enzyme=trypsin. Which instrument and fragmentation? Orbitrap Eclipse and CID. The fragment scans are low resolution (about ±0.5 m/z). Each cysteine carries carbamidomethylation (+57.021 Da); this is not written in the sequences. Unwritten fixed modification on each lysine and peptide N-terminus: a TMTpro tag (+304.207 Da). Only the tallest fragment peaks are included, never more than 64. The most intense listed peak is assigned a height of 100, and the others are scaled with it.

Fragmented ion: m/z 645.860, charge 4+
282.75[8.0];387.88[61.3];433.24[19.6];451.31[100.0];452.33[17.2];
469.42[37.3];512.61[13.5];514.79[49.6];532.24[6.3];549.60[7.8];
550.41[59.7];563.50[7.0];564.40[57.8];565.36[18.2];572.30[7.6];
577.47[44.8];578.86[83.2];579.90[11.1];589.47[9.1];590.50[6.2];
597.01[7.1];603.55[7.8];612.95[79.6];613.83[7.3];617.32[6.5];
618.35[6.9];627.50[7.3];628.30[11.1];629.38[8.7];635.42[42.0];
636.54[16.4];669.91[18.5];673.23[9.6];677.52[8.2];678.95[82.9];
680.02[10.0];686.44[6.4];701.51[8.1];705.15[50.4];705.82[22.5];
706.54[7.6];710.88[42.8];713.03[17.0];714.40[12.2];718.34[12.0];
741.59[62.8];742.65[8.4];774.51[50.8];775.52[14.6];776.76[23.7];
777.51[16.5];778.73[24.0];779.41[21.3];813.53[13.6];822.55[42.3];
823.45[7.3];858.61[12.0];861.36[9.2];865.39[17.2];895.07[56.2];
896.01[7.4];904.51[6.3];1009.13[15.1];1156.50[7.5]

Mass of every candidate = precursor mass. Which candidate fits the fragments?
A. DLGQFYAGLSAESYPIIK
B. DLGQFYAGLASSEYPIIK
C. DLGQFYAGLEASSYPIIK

DLGQFYAGLSAESYPIIK, candidate A.

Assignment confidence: 0.99
What each peak is: 282.75 y(2)++; 387.88 y(4)++; 433.24 y(1)-H2O+ or b(5)++; 451.31 y(1)+; 452.33 y(1)+ isotope; 469.42 y(5)++; 564.40 y(2)+; 565.36 y(2)+ isotope; 572.30 b(3)-H2O+; 577.47 y(7)++; 612.95 y(8)++; 635.42 b(9)++; 669.91 b(10)-H2O++; 677.52 y(3)+; 678.95 b(10)++; 713.03 y(10)++; 714.40 b(11)++; 718.34 b(4)+; 741.59 y(11)++; 774.51 y(4)+; 775.52 y(4)+ isotope; 776.76 y(12)++; 778.73 b(12)++; 813.53 b(13)-H2O++; 822.55 b(13)++; 858.61 y(13)++; 865.39 b(5)+; 895.07 b(14)-H2O++; 1009.13 b(16)++; 1156.50 b(8)+